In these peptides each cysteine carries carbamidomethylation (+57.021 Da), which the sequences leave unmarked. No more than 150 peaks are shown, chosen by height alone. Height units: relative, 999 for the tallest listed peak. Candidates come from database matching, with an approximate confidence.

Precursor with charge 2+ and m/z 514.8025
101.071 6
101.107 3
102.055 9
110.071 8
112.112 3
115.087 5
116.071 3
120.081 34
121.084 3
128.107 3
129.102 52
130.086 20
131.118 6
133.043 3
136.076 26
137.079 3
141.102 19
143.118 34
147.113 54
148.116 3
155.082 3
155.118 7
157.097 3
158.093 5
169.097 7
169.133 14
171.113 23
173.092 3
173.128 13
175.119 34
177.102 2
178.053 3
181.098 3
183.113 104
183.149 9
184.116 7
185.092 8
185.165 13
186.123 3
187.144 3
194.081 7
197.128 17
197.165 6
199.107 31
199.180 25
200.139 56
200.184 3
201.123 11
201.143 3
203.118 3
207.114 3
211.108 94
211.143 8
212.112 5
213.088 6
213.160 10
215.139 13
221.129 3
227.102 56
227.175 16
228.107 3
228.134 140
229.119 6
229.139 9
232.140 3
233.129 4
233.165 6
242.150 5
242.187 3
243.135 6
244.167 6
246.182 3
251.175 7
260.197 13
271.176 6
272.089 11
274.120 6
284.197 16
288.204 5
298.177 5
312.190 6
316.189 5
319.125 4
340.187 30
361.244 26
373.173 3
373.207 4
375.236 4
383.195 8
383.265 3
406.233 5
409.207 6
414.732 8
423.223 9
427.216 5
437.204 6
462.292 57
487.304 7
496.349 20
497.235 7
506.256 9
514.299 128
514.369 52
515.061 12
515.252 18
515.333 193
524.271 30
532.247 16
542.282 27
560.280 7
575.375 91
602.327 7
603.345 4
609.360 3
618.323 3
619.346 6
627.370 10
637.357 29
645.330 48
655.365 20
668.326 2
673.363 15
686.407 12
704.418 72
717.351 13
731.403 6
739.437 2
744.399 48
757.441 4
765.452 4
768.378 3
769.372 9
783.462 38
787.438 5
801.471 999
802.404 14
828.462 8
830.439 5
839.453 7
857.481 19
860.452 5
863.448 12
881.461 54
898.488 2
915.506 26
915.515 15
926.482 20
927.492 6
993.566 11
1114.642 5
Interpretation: LNPEITTLK
Match probability: 0.99
Next best: none close
Calculated monoisotopic mass: 1027.5914 Da
Error: -0.9 ppm
Bond coverage: 8 of 8
Neutral mass: 1027.590 Da
Order not shown by the fragments: none
Annotation:
ion	m/z
y1	147.113
y2	260.197
y3	361.244
y4	462.292
y5	575.375
y6	704.418
y7	801.471
y8	915.515
b2	228.134
y1-H2O	129.102
y1-NH3	130.086
y2-H2O	242.187
y6-H2O	686.407
y7-H2O	783.462
y8-NH3	898.488
b2-NH3	211.108
b4-NH3	437.204
a2	200.139
internal-IT-CO	187.144
internal-IT-H2O	197.128
internal-PE-CO	199.107
internal-IT	215.139
internal-PE	227.102
internal-EI	243.135
internal-ITT-H2O	298.177
internal-ITT	316.189
internal-PEI	340.187
internal-PEITT	542.282
internal-PEITTL	655.365
imm(K)	101.107
imm(E)	102.055
y1 isotope	148.116
a2 isotope	201.143
b2-NH3 isotope	212.112
internal-PE isotope	228.107
b2 isotope	229.139

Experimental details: The analysed material came from Nicotiana benthamiana. Sample conditions: material: leaf nuclear fractions and isolated Cajal bodies; extract: fluorescence-activated sorted nuclei and particles, crosslink reversed; method: label-free, Orbitrap Exploris 480, top20 HCD; pooled peak list. Digestion enzyme: trypsin. Fragment peaks have been charge-reduced to 1+ wherever their charge could be determined.